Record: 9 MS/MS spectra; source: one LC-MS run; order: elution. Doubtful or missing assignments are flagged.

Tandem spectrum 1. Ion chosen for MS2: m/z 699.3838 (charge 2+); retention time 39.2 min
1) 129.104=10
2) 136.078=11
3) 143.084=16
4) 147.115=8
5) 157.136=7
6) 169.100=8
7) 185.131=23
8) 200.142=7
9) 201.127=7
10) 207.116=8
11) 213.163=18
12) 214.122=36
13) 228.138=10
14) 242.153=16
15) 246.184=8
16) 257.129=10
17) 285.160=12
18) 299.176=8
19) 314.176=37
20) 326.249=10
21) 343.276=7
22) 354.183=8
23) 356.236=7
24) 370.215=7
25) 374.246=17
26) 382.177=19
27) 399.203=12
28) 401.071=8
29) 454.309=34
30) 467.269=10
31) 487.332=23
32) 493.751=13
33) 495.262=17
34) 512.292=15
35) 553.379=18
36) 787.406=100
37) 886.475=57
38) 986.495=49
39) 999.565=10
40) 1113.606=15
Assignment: AAAANIVPNT[Formyl]TGAAK
ID confidence: 45%
Alternatives: AAAANIVPNTT[Formyl]GAAK (40%)
Observed mass: 1396.753 Da
Ion assignments, assuming the first: 787.406 is y8, 886.475 is y9, 214.122 is b3, 382.177 is b5-17, 213.163 is internal IV, 495.262 is b6-17, 143.084 is b2, 512.292 is b6, 1113.606 is y11, 399.203 is b5, 285.160 is b4, 129.104 is y1-18, 999.565 is y10, 228.138 is internal NI, 257.129 is internal AAN, 147.115 is y1, 299.176 is internal ANI, 370.215 is internal AANI, 200.142 is y2-18, 201.127 is y2-17

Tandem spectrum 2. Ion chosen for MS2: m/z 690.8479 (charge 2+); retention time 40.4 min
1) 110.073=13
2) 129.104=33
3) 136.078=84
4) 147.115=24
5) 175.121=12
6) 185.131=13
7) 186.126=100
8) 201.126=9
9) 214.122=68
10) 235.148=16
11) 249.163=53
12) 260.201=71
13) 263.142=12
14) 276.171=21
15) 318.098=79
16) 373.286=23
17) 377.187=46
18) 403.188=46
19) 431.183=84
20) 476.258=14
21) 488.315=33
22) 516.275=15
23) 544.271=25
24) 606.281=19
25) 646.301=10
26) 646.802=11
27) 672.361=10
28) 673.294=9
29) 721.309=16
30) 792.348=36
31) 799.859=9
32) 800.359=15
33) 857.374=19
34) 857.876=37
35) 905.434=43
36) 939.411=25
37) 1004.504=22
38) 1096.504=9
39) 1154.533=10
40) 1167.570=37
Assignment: [Carbamidomethyl]-GVYVLADSGEGEK
ID confidence: 65%
Observed mass: 1379.681 Da
Ion assignments: 186.126 is a2, 136.078 is Imm-Y, 214.122 is b2, 377.187 is b3, 905.434 is y9, 1167.570 is y11, 792.348 is y8, 129.104 is y1-18, 147.115 is y1, 1004.504 is y10, 606.281 is y6, 235.148 is internal VY-28, 721.309 is y7, 476.258 is b4, 185.131 is internal LA, 263.142 is internal VY

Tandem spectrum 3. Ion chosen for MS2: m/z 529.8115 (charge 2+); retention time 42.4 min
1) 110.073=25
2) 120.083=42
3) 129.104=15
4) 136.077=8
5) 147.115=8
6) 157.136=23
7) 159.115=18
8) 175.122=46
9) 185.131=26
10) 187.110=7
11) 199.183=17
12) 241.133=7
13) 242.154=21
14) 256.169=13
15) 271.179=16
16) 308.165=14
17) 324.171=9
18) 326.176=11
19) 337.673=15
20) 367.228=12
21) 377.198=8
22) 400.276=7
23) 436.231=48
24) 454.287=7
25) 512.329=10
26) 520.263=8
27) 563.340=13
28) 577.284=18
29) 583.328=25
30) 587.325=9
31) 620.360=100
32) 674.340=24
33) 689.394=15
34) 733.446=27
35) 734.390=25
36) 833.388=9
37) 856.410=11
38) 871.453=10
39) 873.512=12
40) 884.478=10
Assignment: [Glu->pyro-Glu]-ETIIGYRPK
ID confidence: 50%
Observed mass: 1057.608 Da
Ion assignments: 620.360 is y5, 733.446 is y6, 129.104 is y1-18, 308.165 is b3-18, 563.340 is y4, 367.228 is y6^2, 326.176 is b3, 136.077 is Imm-Y, 147.115 is y1, 377.198 is internal GYR, 400.276 is y3

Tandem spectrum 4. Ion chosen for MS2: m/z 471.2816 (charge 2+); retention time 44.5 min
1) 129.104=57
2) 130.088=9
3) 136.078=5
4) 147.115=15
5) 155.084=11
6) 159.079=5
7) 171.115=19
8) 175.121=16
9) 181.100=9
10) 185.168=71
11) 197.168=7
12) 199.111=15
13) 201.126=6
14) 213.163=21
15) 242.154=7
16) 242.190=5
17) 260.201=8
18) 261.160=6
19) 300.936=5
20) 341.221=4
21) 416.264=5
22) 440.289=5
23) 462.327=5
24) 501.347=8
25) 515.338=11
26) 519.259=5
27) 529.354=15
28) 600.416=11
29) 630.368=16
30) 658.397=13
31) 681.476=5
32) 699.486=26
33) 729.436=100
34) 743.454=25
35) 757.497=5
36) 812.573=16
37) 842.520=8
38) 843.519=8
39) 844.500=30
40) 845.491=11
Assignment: PTIN[Deamidated]QLVR
ID confidence: 98%
Theoretical neutral mass: 940.5342 Da | Intensity explained: 23% | Observed mass: 940.549 Da
Ion assignments: 844.500 is y7, 743.454 is y6, 171.115 is a2, 630.368 is y5, 175.121 is y1, 199.111 is b2, 515.338 is y4, 181.100 is b2-18, 341.221 is internal QLV

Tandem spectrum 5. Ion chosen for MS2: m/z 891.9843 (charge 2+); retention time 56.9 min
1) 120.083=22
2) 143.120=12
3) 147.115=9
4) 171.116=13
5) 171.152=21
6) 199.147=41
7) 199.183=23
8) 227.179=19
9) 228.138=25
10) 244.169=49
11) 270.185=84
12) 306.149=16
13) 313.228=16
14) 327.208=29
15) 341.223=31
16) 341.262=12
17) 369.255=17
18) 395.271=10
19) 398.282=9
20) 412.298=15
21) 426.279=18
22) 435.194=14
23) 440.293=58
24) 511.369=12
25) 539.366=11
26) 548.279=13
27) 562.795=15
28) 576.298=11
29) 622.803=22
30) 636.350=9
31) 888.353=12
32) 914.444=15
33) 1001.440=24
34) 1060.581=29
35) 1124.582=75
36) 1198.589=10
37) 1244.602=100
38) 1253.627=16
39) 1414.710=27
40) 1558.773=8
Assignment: VVAVGLPS[Formyl]DSMDLNIPK
ID confidence: 20%
Alternatives: VVAVGLPSDS[Formyl]MDLNIPK (15%)
Observed mass: 1781.954 Da
Ion assignments, assuming the first: 1244.602 is y11, 270.185 is b3, 244.169 is y2, 199.147 is b2, 341.223 is internal LNI, 327.208 is internal VAVG, 1414.710 is y13, 228.138 is internal LN, 622.803 is y11^2, 171.152 is a2, 426.279 is b5, 369.255 is b4, 171.116 is internal VA, 511.369 is a6, 143.120 is internal VA-28, 341.262 is a4, 539.366 is b6, 147.115 is y1, 398.282 is a5

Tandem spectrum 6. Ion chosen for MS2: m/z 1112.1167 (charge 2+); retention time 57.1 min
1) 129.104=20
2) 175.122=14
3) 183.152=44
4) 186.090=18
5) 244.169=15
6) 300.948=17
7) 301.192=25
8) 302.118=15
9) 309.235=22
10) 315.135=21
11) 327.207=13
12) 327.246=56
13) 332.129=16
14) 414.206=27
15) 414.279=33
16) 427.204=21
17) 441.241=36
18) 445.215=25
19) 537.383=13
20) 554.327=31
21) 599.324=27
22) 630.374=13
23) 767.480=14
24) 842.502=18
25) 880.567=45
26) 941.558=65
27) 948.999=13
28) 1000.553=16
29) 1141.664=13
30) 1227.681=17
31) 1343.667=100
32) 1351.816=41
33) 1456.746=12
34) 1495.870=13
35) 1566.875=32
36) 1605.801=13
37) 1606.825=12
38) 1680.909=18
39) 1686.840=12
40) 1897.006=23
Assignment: KVVPITEIPADW[Dioxidation]EALDIGPK
ID confidence: 35%
Observed mass: 2222.219 Da
Ion assignments: 1343.667 is y12, 327.246 is b3, 880.567 is b8, 441.241 is internal PITE, 414.279 is y4, 554.327 is internal PITEI, 301.192 is y3, 1897.006 is y17, 309.235 is b3-18, 129.104 is y1-18, 244.169 is y2, 767.480 is b7, 537.383 is b5, 948.999 is y17^2, 1456.746 is y13, 1686.840 is y15

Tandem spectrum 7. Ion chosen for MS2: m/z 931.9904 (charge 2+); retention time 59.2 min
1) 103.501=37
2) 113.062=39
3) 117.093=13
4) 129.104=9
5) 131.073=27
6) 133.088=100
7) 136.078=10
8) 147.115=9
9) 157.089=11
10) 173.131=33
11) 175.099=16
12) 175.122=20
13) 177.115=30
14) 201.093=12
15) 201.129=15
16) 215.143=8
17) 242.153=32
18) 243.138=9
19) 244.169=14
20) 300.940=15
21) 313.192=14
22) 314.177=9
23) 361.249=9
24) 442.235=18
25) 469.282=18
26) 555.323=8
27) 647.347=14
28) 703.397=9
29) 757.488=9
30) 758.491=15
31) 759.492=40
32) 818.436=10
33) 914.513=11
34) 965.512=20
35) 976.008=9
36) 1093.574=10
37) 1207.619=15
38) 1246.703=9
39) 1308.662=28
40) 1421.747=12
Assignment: GALAELTNQFDS[Formyl]NLTIK
ID confidence: 85%
Theoretical neutral mass: 1861.9422 Da | Intensity explained: 27% | Observed mass: 1861.966 Da
Ion assignments: 242.153 is b3, 1308.662 is y11, 965.512 is y8, 442.235 is b5, 1207.619 is y10, 313.192 is b4, 1421.747 is y12, 818.436 is y7, 1093.574 is y9, 129.104 is y1-18, 361.249 is y3, 147.115 is y1, 314.177 is internal LAE, 555.323 is b6

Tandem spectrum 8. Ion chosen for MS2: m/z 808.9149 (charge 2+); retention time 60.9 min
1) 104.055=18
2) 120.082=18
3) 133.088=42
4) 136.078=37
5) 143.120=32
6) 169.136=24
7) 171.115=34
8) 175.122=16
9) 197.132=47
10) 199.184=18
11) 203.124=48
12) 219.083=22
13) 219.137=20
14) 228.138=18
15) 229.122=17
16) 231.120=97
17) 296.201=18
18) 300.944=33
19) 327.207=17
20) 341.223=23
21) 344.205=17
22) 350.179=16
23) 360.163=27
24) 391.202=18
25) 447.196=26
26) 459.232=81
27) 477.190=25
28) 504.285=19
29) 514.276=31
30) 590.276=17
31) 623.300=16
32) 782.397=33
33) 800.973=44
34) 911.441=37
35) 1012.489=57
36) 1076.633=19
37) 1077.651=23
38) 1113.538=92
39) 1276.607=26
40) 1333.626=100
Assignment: GLIGYTTEFMS[Formyl]LTR
ID confidence: 60%
Alternatives: GLIGYTTEFMSLT[Formyl]R (25%)
Observed mass: 1615.815 Da
Ion assignments, assuming the first: 1333.626 is y11, 1113.538 is b10, 1012.489 is y8, 911.441 is y7, 136.078 is Imm-Y, 171.115 is b2, 782.397 is y6, 143.120 is a2, 360.163 is internal MS[Formyl]L, 1276.607 is y10, 341.223 is b4, 504.285 is b5, 104.055 is Imm-M, 120.082 is Imm-F, 229.122 is internal S[Formyl]L, 175.122 is y1

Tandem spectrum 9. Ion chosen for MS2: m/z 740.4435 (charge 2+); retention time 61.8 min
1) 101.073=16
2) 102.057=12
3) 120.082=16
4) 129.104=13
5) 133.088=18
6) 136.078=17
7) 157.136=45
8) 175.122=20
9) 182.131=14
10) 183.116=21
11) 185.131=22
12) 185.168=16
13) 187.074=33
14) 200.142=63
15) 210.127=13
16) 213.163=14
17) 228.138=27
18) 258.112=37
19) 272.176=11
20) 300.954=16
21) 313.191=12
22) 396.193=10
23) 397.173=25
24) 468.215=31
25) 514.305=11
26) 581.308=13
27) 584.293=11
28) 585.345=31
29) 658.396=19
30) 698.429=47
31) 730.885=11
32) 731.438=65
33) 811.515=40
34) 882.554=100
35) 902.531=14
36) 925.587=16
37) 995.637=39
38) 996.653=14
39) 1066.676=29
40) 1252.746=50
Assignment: QVGEAIAILALT[Formyl]PR
ID confidence: 90%
Theoretical neutral mass: 1478.8457 Da | Intensity explained: 77% | Observed mass: 1478.872 Da
Ion assignments: 882.554 is y8, 731.438 is precursor-18^2, 200.142 is a2, 1252.746 is y12, 698.429 is y6, 157.136 is internal AI-28, 811.515 is y7, 995.637 is y9, 258.112 is internal GEA, 187.074 is internal GE, 585.345 is y5, 468.215 is b5-17, 1066.676 is y10, 228.138 is b2, 397.173 is b4-17, 185.131 is internal AI, 175.122 is y1, 101.073 is a1, 210.127 is b2-18, 581.308 is b6-17, 102.057 is Imm-E, 272.176 is y2, 514.305 is y4, 396.193 is b4-18

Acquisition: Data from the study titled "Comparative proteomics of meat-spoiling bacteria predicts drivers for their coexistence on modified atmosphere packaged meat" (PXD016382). Experimental condition: material: bacterial cells; medium: meat simulation medium; time: exponential growth phase. Digestion was done with trypsin. The spectra come from Q Exactive HF-X, and fragmentation was by HCD.